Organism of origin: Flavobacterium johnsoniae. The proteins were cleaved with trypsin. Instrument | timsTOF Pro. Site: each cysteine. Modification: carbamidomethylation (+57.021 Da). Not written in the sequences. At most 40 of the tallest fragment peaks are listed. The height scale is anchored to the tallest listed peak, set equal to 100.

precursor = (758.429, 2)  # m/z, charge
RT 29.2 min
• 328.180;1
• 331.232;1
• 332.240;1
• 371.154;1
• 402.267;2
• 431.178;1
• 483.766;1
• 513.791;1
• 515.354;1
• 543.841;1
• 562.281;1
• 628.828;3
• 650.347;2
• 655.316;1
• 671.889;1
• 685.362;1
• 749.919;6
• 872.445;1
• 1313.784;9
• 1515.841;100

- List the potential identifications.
  SDLDKNKAEIAALK
Confidence: good

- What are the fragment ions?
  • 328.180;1 none
• 331.232;1 y3
• 332.240;1 none
• 371.154;1 none
• 402.267;2 y4
• 431.178;1 b4
• 483.766;1 none
• 513.791;1 none
• 515.354;1 y5
• 543.841;1 none
• 562.281;1 none
• 628.828;3 b12++
• 650.347;2 none
• 655.316;1 b6-H2O
• 671.889;1 none
• 685.362;1 b13++
• 749.919;6 precursor-NH3++
• 872.445;1 b8
• 1313.784;9 y12
• 1515.841;100 precursor

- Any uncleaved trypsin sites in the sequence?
  The sequence shows 2: after K5 and K7.

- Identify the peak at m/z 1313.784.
  The signal at m/z 1313.784 corresponds to y12, namely the last 12 residues (LDKNKAEIAALK), charge 1+.

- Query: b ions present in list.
  b4, b8, b12 and b13.